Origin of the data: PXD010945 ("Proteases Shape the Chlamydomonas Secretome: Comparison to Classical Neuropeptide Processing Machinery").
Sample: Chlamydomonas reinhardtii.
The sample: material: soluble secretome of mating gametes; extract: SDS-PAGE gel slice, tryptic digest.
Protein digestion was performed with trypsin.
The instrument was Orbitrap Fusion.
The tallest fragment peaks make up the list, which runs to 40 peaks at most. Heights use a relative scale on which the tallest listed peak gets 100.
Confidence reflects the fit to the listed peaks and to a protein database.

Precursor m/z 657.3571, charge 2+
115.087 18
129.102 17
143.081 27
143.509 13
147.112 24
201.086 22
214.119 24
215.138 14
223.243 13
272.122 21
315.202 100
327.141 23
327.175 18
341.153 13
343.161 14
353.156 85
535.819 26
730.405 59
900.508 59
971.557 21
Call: AAAEAGLSTGGIPAK, firm
Formula: C56H96N16O20 | Calculated mass: 1312.6987 Da | Error: +0.7 ppm | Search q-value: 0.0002 | Protein: Survival protein SurE-like phosphatase/nucleotidase domain-containing protein (CHLRE_10g436500v5, A8IGE2) | Organism: Chlamydomonas reinhardtii
Peak annotations:
147.11: y1
315.20: y3
730.41: y8
900.51: y10
971.56: y11
143.08: b2
214.12: b3
343.16: b4
129.10: y1-H2O
115.09: a2
201.09: int AE
272.12: int AAE